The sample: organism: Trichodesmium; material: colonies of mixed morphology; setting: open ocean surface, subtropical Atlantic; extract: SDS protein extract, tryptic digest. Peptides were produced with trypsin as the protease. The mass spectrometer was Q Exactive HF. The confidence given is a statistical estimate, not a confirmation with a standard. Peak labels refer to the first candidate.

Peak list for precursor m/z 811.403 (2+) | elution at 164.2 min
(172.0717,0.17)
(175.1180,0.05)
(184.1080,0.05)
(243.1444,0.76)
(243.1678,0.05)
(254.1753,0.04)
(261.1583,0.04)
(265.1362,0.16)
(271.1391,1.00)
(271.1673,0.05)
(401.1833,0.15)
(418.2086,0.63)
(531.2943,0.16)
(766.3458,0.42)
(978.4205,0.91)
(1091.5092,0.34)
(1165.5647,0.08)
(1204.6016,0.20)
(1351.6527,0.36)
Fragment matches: y1 +R at 175.1180, y7 at 766.3458, y9 +PD at 978.4205, y10 +L at 1091.5092, y11 +L at 1204.6016, y12 +F at 1351.6527, b1 +(cam)-N at 172.0717, b2 +V at 271.1391, b3 +F at 418.2086, b4 +L at 531.2943, b3-NH3 at 401.1833, a2 at 243.1444, internal-FL at 261.1583
Proposed sequence: (cam)-NVFLLPDGNGEFSR
Certainty: 85%
Runners-up: none found
PTMs: carbamidomethylation on the N-terminus | Chemical formula: C72H108N20O23 | Monoisotopic mass: 1620.7896 Da | Bond coverage: 7 of 13 | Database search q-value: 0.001